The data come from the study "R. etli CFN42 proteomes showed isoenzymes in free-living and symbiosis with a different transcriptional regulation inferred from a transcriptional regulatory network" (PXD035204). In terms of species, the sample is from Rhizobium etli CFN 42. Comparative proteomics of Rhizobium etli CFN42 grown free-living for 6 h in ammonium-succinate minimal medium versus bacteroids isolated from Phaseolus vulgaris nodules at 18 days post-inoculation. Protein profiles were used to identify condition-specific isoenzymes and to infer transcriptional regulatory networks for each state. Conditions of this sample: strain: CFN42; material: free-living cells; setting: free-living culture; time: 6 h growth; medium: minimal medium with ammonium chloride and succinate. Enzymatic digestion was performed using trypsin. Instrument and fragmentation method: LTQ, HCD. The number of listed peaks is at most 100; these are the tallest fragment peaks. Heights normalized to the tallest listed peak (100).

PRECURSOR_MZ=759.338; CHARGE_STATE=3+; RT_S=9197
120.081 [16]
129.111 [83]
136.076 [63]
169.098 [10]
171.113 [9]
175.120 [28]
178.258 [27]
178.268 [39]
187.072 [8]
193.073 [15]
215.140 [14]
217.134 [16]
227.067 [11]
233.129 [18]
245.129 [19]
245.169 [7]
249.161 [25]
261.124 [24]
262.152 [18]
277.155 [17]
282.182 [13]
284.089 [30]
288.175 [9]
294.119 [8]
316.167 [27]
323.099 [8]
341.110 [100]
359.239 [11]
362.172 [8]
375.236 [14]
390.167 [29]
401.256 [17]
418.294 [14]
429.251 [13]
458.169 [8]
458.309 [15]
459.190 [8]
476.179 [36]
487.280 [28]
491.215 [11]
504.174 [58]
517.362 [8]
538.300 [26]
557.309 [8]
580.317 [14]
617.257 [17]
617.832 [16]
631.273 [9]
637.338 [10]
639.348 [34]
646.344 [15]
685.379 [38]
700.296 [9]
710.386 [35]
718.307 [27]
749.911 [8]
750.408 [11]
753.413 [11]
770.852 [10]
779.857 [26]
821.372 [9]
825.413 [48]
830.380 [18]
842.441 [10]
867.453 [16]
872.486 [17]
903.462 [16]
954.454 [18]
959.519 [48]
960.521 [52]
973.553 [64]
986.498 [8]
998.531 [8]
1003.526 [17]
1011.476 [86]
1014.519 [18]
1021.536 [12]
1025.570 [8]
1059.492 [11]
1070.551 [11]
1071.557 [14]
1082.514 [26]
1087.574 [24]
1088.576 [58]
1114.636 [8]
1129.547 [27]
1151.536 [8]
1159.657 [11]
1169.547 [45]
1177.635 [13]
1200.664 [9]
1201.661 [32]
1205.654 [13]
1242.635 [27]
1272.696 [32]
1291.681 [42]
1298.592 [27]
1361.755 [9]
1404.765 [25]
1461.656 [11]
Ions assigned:
136.08	imm. Y
175.12	y1
227.07	b2
262.15	y2
284.09	b3
323.10	b4-H2O
341.11	b4
362.17	internal TPY
375.24	y3
390.17	internal PYE
476.18	a5
491.22	internal TPYE
504.17	b5
538.30	y4
617.26	b6
639.35	y5
700.30	b7-H2O
710.39	y6
718.31	b7
770.85	y14-H2O^2+
779.86	y14^2+
821.37	y15-H2O^2+
825.41	y7
830.38	y15^2+
954.45	y8
1011.48	y9
1082.51	y10
1151.54	y11-H2O
1169.55	y11
1298.59	y12
1461.66	y13
Top hit: EN[-17.0265]GGYITPYESAGEDATYISR
Reliability: likely